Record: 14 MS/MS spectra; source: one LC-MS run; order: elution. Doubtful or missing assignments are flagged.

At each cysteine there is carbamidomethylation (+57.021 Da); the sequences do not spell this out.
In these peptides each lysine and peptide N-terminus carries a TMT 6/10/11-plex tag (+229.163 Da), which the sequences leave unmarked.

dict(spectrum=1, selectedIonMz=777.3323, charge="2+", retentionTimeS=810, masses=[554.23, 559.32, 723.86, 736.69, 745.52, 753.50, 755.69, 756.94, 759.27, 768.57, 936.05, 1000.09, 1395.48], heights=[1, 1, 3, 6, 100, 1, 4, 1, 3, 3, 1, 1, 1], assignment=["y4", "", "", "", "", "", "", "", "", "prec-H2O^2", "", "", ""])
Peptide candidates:
1. CNM[Oxidation]GYEYSER, 60%

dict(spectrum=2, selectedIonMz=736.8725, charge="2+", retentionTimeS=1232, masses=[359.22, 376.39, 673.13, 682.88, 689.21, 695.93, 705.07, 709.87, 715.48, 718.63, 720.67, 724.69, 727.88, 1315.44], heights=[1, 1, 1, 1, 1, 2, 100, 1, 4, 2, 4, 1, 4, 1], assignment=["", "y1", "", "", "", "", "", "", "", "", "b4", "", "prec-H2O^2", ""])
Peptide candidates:
1. EMTETM[Oxidation]EK, 50%
2. EM[Oxidation]TETMEK, 35%
The site of the modification is ambiguous.
Protein match: Unconventional myosin-Va (MYO5A, Q9Y4I1); Position in protein: 1051-1058

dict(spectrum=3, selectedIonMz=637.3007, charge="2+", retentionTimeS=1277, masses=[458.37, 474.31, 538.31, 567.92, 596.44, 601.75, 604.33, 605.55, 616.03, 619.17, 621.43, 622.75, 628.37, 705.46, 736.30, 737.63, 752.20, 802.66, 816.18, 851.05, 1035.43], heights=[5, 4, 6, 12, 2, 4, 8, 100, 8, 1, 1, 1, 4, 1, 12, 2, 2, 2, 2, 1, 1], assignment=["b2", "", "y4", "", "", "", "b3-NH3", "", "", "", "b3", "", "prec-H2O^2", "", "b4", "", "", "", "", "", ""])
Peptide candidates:
1. LDYDSM[Oxidation]ER, 90%
Formula: C50[13C]4H85N12[15N]O20S; Calculated mass: 1272.5859 Da; Precursor error: +0.7 ppm; Share of listed intensity explained: 20%; Protein match: FH1/FH2 domain-containing protein 1 (FHOD1, Q9Y613); Position in protein: 788-795; Residues the ladder does not order: L1-D2, S5-R8

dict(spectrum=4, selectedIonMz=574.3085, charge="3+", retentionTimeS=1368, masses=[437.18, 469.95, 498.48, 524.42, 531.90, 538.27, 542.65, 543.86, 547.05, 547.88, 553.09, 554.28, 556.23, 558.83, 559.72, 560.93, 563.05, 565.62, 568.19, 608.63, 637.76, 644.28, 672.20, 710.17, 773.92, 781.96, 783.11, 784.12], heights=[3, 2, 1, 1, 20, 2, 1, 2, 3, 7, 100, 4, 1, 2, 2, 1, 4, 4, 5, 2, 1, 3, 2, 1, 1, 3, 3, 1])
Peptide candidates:
1. ARPATVLGAM[Oxidation]EM[Oxidation]GR, 90%
Formula: C68[13C]4H126N21[15N]O22S2; Calculated mass: 1719.8963 Da; Precursor error: +4.3 ppm; Share of listed intensity explained: 0%; Residues the ladder does not order: A1-R14

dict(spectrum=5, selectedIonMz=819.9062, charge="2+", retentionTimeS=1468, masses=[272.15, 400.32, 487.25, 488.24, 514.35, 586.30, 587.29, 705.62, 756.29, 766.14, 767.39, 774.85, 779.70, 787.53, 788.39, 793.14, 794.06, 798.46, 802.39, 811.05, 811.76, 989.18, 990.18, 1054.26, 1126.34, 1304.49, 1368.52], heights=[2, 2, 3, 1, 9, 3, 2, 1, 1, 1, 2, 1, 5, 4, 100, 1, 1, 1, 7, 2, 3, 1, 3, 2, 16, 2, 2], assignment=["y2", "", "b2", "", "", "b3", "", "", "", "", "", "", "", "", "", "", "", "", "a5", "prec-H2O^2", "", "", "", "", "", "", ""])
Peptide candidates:
1. QEVPM[Oxidation]YTGSEPR, 90%
Formula: C67[13C]4H112N17[15N]O24S; Calculated mass: 1637.7922 Da; Precursor error: +3.4 ppm; Share of listed intensity explained: 9%; Protein match: Constitutive coactivator of peroxisome proliferator-activated receptor gamma (FAM120B, Q96EK7); Position in protein: 447-458; Residues the ladder does not order: Q1-E2, P4-E10, P11-R12

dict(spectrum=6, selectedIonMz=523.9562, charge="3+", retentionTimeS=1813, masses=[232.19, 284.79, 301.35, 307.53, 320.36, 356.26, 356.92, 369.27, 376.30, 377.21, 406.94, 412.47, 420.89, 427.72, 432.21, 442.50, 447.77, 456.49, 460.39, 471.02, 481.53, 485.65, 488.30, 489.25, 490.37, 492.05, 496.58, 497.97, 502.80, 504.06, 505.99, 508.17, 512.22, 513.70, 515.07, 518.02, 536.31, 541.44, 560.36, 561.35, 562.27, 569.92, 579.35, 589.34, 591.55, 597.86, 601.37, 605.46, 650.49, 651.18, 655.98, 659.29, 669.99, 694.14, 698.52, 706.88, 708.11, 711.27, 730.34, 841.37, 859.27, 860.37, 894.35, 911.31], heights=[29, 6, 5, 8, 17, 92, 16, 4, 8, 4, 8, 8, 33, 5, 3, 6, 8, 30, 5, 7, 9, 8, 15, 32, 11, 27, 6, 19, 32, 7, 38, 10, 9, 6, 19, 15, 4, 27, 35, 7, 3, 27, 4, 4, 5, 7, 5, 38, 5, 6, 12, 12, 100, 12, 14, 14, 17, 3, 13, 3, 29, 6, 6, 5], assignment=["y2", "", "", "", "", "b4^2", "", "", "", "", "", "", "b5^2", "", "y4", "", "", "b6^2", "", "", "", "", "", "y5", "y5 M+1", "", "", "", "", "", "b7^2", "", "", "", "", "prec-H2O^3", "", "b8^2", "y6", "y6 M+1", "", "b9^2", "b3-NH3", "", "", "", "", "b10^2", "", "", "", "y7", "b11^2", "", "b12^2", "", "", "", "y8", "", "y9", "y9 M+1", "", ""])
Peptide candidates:
1. RPLDEAVAGAEGR, 99%
Formula: C63[13C]4H113N20[15N]O22; Calculated mass: 1568.8474 Da; Precursor error: -0.4 ppm; Share of listed intensity explained: 60%; Protein match: Protein DENND6A (DENND6A, Q8IWF6); Position in protein: 15-27; Residues the ladder does not order: R1-D4

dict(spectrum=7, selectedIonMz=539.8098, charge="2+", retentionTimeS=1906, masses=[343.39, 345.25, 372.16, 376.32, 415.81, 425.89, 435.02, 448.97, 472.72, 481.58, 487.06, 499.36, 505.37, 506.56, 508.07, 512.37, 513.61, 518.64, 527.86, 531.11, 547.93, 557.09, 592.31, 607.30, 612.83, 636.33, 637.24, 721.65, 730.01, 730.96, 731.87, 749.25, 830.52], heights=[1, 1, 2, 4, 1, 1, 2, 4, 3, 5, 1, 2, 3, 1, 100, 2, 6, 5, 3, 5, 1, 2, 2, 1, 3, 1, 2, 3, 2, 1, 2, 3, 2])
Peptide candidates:
1. LEATM[Oxidation]LR, 70%
2. LETLAM[Oxidation]R, 15%
More than one peptide fits the precursor and some of the fragments.

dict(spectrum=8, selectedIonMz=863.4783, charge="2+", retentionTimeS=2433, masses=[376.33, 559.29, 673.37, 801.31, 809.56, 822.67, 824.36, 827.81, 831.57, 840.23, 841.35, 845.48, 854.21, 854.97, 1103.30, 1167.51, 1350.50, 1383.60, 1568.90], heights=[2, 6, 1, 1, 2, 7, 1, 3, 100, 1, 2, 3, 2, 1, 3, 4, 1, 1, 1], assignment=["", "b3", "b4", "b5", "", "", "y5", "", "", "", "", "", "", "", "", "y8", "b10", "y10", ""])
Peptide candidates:
1. LTDNQTSTM[Oxidation]IK, 90%
Formula: C67[13C]8H130N16[15N]2O25S; Calculated mass: 1724.9384 Da; Precursor error: +2.1 ppm; Share of listed intensity explained: 12%; Residues the ladder does not order: T2-D3, S7-I10

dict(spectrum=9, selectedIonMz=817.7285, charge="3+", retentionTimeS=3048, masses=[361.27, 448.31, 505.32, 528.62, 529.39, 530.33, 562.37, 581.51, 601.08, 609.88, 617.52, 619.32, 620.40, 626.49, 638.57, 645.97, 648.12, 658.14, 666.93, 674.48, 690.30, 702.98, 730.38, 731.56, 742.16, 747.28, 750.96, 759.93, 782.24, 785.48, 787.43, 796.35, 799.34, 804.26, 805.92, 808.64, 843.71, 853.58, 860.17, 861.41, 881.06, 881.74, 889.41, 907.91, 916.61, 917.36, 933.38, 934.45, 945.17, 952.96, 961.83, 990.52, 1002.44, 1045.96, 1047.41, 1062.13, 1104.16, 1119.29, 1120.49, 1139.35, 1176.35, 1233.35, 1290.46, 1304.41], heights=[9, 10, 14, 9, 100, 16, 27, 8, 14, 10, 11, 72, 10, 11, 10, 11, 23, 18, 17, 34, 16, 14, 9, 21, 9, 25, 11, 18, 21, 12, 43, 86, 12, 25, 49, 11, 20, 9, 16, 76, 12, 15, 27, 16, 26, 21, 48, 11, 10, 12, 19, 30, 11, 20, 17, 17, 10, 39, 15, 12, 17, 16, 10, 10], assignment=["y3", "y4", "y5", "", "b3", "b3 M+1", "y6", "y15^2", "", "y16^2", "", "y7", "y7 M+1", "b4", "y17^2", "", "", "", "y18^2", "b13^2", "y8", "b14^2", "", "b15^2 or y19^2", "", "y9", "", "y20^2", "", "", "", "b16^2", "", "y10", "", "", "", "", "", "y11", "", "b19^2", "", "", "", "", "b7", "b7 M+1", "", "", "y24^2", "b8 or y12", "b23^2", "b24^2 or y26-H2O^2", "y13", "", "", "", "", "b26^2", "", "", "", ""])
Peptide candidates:
1. LGEPPPLGEGGGGGGEGGGAGGGSGER, 99%
Formula: C97[13C]4H160N31[15N]O39; Calculated mass: 2450.1625 Da; Precursor error: +0.5 ppm; Share of listed intensity explained: 59%; Protein match: Microtubule cross-linking factor 3 (MTCL3, Q5TF21); Position in protein: 157-183; Residues the ladder does not order: L1-E3, P5-L7, G8-E9, G15-E16, G25-E26

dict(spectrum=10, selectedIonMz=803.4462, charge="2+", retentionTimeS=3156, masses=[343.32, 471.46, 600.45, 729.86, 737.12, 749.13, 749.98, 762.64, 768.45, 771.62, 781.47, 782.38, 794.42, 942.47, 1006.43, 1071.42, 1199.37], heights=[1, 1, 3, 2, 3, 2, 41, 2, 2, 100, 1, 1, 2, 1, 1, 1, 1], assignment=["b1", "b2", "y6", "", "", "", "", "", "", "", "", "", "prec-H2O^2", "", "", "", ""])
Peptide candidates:
1. LQSAM[Oxidation]TEGGVVLR, 90%
Formula: C65[13C]4H121N18[15N]O22S; Calculated mass: 1604.8759 Da; Precursor error: +1.2 ppm; Share of listed intensity explained: 4%; Protein match: Large ribosomal subunit protein uL18m (MRPL18, Q9H0U6); Position in protein: 161-173; Residues the ladder does not order: S3-E7, G8-R13

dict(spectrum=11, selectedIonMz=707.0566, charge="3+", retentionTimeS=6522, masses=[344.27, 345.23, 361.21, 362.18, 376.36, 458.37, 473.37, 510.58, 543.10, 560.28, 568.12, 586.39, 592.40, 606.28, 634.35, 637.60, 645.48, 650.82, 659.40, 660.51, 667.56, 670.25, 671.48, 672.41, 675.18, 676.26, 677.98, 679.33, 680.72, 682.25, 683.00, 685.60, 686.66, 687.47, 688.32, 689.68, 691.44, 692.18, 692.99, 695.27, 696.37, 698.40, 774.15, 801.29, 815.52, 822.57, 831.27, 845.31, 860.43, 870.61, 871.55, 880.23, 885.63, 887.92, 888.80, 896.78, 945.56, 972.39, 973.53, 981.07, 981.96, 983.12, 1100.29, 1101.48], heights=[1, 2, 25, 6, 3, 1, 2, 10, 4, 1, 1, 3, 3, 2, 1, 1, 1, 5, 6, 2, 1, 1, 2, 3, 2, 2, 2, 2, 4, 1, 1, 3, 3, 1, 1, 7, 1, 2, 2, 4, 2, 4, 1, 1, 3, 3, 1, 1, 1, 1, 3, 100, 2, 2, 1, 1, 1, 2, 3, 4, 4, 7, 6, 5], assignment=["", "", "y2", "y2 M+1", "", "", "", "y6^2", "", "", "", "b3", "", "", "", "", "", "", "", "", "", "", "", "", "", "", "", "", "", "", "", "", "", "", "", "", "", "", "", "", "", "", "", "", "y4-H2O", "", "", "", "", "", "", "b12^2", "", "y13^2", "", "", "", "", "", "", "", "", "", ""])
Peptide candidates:
1. DIQQSLADVSKDWR, 99%
Formula: C87[13C]8H153N23[15N]2O29; Calculated mass: 2118.1475 Da; Precursor error: +0.2 ppm; Share of listed intensity explained: 52%; Protein match: Exocyst complex component 3 (EXOC3, O60645); Position in protein: 74-87; Residues the ladder does not order: I2-Q3, Q4-D8, V9-D12, W13-R14

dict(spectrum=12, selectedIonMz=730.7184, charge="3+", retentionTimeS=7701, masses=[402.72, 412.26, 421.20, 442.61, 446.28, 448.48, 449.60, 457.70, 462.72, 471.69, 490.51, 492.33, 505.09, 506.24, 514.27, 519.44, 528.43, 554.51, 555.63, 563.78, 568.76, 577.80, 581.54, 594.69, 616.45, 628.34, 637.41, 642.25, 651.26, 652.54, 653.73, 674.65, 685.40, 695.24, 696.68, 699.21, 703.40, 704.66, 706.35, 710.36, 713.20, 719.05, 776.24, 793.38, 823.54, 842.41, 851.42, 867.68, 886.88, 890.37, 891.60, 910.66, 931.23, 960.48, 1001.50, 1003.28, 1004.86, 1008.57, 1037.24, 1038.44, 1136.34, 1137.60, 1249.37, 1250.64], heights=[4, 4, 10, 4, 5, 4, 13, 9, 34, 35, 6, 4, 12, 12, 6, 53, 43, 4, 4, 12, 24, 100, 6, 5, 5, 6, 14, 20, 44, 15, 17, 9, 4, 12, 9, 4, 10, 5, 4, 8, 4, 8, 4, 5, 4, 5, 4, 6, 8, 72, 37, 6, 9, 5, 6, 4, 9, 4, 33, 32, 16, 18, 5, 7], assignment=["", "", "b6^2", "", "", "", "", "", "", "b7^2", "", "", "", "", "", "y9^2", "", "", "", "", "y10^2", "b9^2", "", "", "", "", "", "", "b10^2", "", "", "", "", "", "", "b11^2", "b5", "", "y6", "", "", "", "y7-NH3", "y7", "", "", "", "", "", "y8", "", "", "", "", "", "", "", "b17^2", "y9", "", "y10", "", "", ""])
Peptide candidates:
1. GDTLSHTLVFPSSEAFPR, 99%
Formula: C96[13C]4H153N24[15N]O30; Calculated mass: 2189.1320 Da; Precursor error: +0.6 ppm; Share of listed intensity explained: 46%; Protein match: tRNA wybutosine-synthesizing protein 4 (LCMT2, O60294); Position in protein: 314-331; Residues the ladder does not order: G1-S5, S13-P17

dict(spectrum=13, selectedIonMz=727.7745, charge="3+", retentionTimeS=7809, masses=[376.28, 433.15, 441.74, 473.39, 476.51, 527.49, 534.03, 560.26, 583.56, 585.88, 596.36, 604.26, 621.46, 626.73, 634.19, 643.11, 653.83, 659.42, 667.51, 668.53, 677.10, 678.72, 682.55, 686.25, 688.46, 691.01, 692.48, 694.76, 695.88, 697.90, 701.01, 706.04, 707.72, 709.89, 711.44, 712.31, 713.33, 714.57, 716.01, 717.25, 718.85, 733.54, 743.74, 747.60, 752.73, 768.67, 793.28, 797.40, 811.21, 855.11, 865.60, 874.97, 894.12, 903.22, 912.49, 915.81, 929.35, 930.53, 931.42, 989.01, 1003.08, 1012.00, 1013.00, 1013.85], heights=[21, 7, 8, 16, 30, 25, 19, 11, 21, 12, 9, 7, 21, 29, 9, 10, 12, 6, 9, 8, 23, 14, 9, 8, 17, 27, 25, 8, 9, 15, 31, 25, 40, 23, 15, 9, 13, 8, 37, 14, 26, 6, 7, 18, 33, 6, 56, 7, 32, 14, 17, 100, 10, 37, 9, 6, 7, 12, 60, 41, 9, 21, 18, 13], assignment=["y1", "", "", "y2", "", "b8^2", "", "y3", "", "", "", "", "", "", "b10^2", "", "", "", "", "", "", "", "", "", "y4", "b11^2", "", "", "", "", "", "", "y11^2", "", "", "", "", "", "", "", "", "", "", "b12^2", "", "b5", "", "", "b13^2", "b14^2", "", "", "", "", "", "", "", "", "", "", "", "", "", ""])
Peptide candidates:
1. RVLGILGDVNNIQSPK, 95%
Formula: C91[13C]8H171N25[15N]2O27; Calculated mass: 2180.3047 Da; Precursor error: -1.4 ppm; Share of listed intensity explained: 19%; Protein match: Ral GTPase-activating protein subunit alpha-2 (RALGAPA2, Q2PPJ7); Position in protein: 934-949; Residues the ladder does not order: R1-I5, L6-D8, V9-N10

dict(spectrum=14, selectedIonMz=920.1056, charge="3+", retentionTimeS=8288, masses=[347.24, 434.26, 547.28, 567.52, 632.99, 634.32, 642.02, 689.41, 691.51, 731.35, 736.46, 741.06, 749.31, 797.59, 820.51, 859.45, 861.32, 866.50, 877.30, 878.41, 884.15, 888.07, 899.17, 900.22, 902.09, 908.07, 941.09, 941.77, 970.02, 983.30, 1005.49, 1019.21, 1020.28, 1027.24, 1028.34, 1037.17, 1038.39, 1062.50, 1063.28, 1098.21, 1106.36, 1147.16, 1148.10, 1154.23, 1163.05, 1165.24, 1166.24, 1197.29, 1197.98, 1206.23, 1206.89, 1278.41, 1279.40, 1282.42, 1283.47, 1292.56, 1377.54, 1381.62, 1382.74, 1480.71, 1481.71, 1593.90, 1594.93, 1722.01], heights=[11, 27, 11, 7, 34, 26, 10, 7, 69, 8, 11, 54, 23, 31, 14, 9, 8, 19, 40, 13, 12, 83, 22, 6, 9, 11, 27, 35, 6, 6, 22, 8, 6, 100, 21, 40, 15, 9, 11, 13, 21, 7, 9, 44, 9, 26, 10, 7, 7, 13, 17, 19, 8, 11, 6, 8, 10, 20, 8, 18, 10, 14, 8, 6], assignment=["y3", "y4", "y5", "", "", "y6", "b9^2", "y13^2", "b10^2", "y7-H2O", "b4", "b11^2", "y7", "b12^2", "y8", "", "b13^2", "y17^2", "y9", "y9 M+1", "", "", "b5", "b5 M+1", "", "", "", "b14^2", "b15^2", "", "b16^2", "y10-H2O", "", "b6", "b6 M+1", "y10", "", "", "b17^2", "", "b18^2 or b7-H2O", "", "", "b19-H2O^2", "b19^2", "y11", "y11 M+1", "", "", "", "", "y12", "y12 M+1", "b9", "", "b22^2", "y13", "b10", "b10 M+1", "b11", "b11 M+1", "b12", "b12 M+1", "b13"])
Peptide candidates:
1. VM[Oxidation]EMYQPSAVVLQCGADSLSGDR, 60%
2. VMEM[Oxidation]YQPSAVVLQCGADSLSGDR, 40%
The site of the modification is ambiguous.
Protein match: Histone deacetylase 2 (HDAC2, Q92769); Position in protein: 249-271

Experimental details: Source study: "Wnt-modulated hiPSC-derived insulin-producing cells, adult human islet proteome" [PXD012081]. The sample comes from Homo sapiens. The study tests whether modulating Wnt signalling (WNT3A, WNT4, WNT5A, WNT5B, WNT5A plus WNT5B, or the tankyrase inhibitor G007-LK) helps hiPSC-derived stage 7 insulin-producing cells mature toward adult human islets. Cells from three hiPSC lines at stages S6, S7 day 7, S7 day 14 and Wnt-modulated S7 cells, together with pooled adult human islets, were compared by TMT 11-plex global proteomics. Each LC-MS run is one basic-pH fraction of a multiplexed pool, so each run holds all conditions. Proteins were digested with trypsin. Spectra were acquired by CID fragmentation; the instrument was Orbitrap Fusion. Fragment masses are of low resolution, good to about 0.5 m/z.